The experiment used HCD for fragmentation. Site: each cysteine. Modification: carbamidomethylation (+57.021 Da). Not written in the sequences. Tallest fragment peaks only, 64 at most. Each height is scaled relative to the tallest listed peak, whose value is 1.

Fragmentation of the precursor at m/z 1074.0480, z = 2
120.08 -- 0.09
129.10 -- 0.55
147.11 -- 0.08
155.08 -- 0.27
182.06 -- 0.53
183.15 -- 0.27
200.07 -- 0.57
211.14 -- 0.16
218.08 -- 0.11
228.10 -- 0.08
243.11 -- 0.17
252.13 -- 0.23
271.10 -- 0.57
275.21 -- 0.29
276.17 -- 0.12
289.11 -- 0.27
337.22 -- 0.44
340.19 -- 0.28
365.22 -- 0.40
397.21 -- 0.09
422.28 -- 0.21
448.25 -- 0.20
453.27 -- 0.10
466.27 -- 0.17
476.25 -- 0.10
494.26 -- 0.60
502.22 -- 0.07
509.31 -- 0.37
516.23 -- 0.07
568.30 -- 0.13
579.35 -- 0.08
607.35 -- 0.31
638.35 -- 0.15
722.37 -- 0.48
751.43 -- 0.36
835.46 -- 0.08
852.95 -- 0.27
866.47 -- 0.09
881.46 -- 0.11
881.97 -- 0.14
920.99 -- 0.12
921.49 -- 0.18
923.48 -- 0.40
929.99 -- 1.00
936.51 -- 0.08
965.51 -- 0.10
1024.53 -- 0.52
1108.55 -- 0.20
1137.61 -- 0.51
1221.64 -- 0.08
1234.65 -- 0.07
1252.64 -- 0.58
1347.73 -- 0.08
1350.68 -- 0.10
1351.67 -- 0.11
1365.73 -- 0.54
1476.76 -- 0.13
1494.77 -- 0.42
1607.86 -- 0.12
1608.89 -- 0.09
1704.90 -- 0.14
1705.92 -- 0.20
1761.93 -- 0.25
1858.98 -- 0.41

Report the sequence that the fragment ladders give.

Since the precursor at m/z 1074.0480 has charge 2+, its neutral mass is 2146.081 Da.

For the y series, read from the C-terminus and start from water plus a proton (19.018):
y1 147.11: +128.09 = K
y2 275.21: +128.10 = K
y3 422.28: +147.07 = F
y4 509.31: +87.03 = S
y5 638.35: +129.04 = E
y6 751.43: +113.08 = L/I
y7 866.47: +115.04 = D
y8 923.48: +57.01 = G
y9 1024.53: +101.05 = T
y10 1137.61: +113.08 = L/I
y11 1252.64: +115.03 = D
y12 1365.73: +113.09 = L/I
y13 1494.77: +129.04 = E
y14 1607.86: +113.09 = L/I
y15 1704.90: +97.04 = P
y16 1761.93: +57.03 = G
y17 1858.98: +97.05 = P
From the last y ion to the intact peptide (MH+): 288.11 = possibly C(+57.02) + K, or C(+57.02) + Q (order not shown)

b ladder (N-terminus first), start = proton (1.007):
b? 218.08: +217.07 = an unresolved gap
b? 289.11: +71.03 = A

These singly charged ions give only part of the sequence: <gap 217.07>APGPLELDLTGDLESFKK. Read L as L or I.

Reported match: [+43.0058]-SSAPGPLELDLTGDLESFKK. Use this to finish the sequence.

The gap of 217.07 is [+43.0058]-SS, calculated 217.070.
Its calculated mass is 2146.079 Da, and the precursor gives 2146.081.

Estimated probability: 99%
Peak labels:
120.08  imm(F)
129.10  y1-H2O
147.11  y1
155.08  int PG
183.15  int PL-CO
200.07  b2-H2O
211.14  int PL
218.08  b2
252.13  int PGP
271.10  b3-H2O
275.21  y2
276.17  int FK
289.11  b3
340.19  int PLE
365.22  int PGPL
397.21  int GPLE
422.28  y3
453.27  int PLEL
494.26  int PGPLE
509.31  y4
568.30  int PLELD
607.35  int PGPLEL
638.35  y5
751.43  y6
852.95  y15²⁺
866.47  y7
881.46  y16²⁺
881.97  y16²⁺ M+1
920.99  y17-H2O²⁺
921.49  y17-H2O²⁺ M+1
923.48  y8
929.99  y17²⁺
965.51  y18²⁺
1024.53  y9
1137.61  y10
1252.64  y11
1365.73  y12
1476.76  y13-H2O
1494.77  y13
1607.86  y14
1704.90  y15
1705.92  y15 M+1
1761.93  y16
1858.98  y17